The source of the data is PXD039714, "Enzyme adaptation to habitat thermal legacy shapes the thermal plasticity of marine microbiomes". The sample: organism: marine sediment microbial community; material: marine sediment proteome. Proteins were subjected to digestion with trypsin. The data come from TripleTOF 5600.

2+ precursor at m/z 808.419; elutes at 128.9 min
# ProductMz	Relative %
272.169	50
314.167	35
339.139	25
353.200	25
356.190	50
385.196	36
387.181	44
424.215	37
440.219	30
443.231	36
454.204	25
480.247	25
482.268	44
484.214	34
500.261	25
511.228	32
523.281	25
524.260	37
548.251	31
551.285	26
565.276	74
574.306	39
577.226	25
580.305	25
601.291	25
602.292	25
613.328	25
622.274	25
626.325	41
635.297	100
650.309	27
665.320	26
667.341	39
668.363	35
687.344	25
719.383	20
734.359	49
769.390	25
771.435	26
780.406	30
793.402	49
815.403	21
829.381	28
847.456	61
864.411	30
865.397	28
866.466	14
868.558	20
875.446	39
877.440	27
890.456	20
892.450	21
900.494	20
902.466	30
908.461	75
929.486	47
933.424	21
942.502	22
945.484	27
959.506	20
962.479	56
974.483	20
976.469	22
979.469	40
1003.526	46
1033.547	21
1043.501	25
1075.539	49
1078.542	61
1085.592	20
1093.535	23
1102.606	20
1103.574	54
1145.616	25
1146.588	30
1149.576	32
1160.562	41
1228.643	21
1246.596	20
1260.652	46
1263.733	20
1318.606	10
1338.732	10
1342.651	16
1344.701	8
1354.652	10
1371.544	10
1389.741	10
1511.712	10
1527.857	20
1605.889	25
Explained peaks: 356.19 -> b_3; 635.30 -> y_6; 734.36 -> y_7; 769.39 -> b_7; 847.46 -> y_8; 962.48 -> y_9; 1146.59 -> y_11; 1260.65 -> y_12
First choice: NLQNALDLVTDNSAK
Certainty: 90%
PTMs: none
Theoretical neutral mass: 1614.8213 Da
Backbone bonds with an ion: 6 of 14
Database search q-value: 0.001
Residues whose order the peaks leave open: N1-Q3, A5-L6, T10-K15